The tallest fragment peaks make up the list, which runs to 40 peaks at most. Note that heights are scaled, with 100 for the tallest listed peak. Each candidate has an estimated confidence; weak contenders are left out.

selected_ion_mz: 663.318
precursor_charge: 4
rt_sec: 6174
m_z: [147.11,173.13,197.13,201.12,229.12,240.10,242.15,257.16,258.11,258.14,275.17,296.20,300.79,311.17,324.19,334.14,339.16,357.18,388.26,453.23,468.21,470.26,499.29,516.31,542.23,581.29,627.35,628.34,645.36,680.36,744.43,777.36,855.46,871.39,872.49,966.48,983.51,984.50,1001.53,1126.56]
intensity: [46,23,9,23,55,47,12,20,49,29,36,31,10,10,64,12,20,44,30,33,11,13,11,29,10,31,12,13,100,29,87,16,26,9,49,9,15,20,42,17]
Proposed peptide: [Formyl]-GTFAHLSELHC[Carbamidomethyl]DKLHVDPENFR
Assignment confidence: outside chance, 15%
Runners-up: GT[Formyl]FAHLSELHC[Carbamidomethyl]DKLHVDPENFR, outside chance, 10%
Same sequence; the site is what is uncertain.
Peak labels for the first candidate: 334.14 = b3 | 542.23 = b5 | 777.36 = y6 | 871.39 = b8 | 966.48 = b9-H2O | 1126.56 = y9

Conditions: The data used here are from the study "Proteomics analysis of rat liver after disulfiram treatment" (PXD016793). The sample originates from Rattus norvegicus. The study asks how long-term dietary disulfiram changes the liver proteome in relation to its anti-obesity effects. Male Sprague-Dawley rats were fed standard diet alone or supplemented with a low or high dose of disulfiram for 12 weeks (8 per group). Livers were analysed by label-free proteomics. Recorded for this sample: strain: Sprague-Dawley; material: liver; treatment: disulfiram; dose: 100 mg/kg body weight; medium: standard diet; time: 12 weeks. Protease used: trypsin. Mass spectrometer: Q Exactive. Fragmentation method: HCD.